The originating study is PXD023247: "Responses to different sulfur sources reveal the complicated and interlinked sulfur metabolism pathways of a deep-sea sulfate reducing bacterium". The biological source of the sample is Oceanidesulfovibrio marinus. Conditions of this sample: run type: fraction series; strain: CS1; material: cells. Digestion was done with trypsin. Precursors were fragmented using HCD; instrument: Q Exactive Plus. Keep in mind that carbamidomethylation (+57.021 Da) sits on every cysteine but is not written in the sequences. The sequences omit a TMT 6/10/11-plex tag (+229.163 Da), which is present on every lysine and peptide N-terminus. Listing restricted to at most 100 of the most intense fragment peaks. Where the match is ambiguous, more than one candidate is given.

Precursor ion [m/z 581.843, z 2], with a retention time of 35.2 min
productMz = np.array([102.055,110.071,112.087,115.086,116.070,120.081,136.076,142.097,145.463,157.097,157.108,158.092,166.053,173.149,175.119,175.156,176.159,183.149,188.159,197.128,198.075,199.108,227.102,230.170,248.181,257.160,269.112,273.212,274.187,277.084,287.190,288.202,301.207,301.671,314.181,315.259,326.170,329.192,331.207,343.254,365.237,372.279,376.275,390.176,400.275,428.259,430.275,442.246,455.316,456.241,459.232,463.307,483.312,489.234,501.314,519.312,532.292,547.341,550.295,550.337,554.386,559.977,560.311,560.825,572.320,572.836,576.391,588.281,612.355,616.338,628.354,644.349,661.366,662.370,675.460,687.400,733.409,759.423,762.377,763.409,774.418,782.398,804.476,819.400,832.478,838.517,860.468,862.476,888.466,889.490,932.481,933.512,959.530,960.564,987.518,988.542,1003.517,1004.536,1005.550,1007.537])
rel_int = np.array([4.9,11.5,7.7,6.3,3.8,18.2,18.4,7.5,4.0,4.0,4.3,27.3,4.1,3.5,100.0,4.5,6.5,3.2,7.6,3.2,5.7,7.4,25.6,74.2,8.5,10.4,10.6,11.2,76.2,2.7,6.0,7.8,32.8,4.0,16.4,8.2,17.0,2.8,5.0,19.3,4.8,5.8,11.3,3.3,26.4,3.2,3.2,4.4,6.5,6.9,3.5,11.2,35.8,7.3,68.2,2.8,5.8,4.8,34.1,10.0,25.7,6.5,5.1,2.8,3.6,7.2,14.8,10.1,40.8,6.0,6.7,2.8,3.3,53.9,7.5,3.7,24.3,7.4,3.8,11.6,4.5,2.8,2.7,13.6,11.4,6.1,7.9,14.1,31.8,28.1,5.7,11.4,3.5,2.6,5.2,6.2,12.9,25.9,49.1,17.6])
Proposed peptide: AVFDAVGVR, firm
Calculated monoisotopic mass: 1161.6709 Da
Intensity explained: 48%
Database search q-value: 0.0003
Neutral mass: 1161.671 Da
Peptide ends: one end was not made by the enzyme
Residues whose order the peaks leave open: none
Identified fragments:
175.119	y1
274.187	y2
230.170	cleaved tag
501.314	y5
662.370	b4
301.207	b1
889.490	b7
158.092	y1-NH3
400.275	b2
733.409	b5
120.081	immonium F
314.181	y3-NH3
862.476	y8
763.409	y7
832.478	b6
273.212	a1
257.160	y2-NH3
112.087	immonium R-NH3
572.836	p-H2O(2+)
616.338	y6
372.279	a2
331.207	y3
547.341	b3
157.108	y1-H2O
157.097	int. VG
430.275	y4
804.476	a6